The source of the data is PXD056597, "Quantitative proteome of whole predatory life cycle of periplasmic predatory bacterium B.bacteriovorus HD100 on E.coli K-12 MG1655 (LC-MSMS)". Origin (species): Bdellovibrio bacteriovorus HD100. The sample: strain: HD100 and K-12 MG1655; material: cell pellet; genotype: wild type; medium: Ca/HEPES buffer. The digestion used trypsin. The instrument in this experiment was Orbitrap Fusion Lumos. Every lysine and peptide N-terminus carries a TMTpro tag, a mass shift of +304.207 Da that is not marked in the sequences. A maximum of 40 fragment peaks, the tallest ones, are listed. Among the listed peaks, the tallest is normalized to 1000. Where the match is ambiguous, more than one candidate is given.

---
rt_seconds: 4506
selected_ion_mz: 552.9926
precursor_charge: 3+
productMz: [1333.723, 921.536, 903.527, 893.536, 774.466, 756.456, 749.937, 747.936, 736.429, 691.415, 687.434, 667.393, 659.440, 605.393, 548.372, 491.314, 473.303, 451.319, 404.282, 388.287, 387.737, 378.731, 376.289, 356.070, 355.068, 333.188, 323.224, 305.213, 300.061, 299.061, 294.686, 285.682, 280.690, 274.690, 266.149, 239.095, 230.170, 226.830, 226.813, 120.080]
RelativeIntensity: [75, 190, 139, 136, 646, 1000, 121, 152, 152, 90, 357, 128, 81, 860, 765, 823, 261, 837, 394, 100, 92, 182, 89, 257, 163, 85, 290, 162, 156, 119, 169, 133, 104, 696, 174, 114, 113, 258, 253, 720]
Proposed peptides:
* VSPVSFMGPK: 99%
Intensity explained: 73% | Cleavages seen: 8 of 9 | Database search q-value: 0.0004 | Species: Bdellovibrio bacteriovorus | Observed mass: 1655.956 Da | Order taken from the database: P3-V4
Assignments:
imm. F 120.080
y2++ 274.690
y3-NH3++ 294.686
tag ion 305.213
a1 376.289
b1 404.282
y1 451.319
b2-H2O 473.303
b2 491.314
y2 548.372
y3 605.393
a4 659.440
b4 687.434
y4 736.429
b5-H2O 756.456
b5 774.466
a6 893.536
b6-H2O 903.527
b6 921.536